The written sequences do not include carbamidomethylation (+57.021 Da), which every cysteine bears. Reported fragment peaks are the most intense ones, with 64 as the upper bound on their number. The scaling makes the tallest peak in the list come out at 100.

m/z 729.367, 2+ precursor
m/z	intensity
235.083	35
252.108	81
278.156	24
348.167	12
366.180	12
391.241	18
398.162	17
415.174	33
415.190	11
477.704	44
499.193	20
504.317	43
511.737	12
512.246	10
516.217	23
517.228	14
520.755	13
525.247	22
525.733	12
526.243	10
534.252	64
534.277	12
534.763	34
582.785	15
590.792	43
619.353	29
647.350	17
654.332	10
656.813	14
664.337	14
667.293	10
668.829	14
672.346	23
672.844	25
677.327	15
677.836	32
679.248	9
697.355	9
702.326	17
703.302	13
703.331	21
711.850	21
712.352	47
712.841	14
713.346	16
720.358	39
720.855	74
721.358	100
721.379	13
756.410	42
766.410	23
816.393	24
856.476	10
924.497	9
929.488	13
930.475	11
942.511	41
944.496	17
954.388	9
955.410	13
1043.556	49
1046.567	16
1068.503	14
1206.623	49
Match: NHYTSVHDLLMK
Confidence: 0.50
Close rivals: NHYTSVHDILMK, 0.50
Precursor neutral mass: 1456.719 Da
Matched peaks for the leading candidate:
235.08,b2-NH3
252.11,b2
278.16,y2
366.18,int HDL
391.24,y3
415.17,b3
477.70,b8²⁺
499.19,b4-NH3
504.32,y4
516.22,b4
525.25,b9-H2O²⁺
525.73,b9-NH3²⁺
534.25,b9²⁺
590.79,b10²⁺
619.35,y5
672.35,y11²⁺
672.84,y11²⁺ M+1
702.33,b6
720.36,precursor-H2O²⁺
720.86,precursor-NH3²⁺
721.36,precursor-NH3²⁺ M+1
756.41,y6
924.50,y8-H2O
942.51,y8
1043.56,y9
1206.62,y10

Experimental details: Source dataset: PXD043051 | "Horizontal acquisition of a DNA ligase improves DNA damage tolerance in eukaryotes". The sample was prepared from Adineta vaga. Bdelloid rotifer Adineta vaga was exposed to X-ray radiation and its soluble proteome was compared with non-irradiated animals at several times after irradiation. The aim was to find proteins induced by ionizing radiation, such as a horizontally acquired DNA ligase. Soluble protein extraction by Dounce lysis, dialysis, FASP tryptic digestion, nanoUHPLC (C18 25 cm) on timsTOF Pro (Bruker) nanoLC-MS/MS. The protease used was trypsin. Spectra were acquired on timsTOF Pro.